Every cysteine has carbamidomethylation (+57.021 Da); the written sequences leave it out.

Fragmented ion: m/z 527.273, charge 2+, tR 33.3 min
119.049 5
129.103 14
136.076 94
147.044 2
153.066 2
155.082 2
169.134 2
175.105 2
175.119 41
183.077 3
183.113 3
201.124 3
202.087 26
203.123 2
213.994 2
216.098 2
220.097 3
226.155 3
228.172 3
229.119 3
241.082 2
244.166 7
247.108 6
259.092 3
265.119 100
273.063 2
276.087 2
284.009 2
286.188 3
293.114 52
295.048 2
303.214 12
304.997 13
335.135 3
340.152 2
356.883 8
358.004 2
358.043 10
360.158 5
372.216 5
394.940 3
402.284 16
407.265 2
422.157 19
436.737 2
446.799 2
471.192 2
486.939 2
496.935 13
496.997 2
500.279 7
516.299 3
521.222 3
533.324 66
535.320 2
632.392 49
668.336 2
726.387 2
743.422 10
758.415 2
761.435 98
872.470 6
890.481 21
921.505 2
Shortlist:
- YEEVMVKR, 99%
PTMs: none
Formula: C46H76N12O14S
Monoisotopic mass: 1052.5325 Da
Share of listed intensity explained: 78%
Backbone bonds with an ion: 7 of 7
Protein's organism: Homo sapiens
Neutral mass: 1052.531 Da
Annotated peaks: 175.119 is y1, 303.214 is y2, 402.284 is y3, 533.324 is y4, 632.392 is y5, 761.435 is y6, 890.481 is y7, 293.114 is b2, 422.157 is b3, 521.222 is b4, 286.188 is y2-NH3, 516.299 is y4-NH3, 743.422 is y6-H2O, 372.216 is y6-H2O^2, 872.470 is y7-H2O, 436.737 is y7-H2O^2, 265.119 is a2, 201.124 is int. EV-CO, 228.172 is int. VK, 229.119 is int. EV, 241.082 is int. EE-H2O, 259.092 is int. EE, 360.158 is int. EVM, 136.076 is Y immonium

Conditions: The specimen is from Homo sapiens. For these spectra the fragmentation method was HCD.